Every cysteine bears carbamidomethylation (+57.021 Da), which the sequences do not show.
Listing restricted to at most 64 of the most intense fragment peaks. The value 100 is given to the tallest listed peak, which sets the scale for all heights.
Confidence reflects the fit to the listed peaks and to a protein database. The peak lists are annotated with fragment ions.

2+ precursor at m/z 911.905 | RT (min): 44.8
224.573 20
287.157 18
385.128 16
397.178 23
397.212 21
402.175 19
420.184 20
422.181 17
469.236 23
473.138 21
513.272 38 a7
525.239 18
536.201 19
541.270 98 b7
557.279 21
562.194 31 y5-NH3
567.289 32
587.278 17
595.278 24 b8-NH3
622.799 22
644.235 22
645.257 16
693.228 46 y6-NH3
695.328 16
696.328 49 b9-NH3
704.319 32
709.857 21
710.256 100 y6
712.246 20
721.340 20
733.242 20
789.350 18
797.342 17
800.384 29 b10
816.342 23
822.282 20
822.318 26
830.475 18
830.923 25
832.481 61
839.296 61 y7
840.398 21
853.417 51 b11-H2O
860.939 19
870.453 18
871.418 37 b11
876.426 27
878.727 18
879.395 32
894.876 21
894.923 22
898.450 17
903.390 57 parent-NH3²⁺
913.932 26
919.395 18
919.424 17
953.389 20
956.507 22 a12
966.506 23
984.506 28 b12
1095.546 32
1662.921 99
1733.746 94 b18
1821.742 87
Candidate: AANAGGVATSALEMCQNSA
Match probability: 0.90
Monoisotopic mass: 1821.7985 Da
Share of listed intensity explained: 39%
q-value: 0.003
Neutral mass: 1821.795 Da
Cleavage: one end was not made by the enzyme
Order not shown by the fragments: A1-V7, A8-S10, M14-S18

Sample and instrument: Digest: trypsin.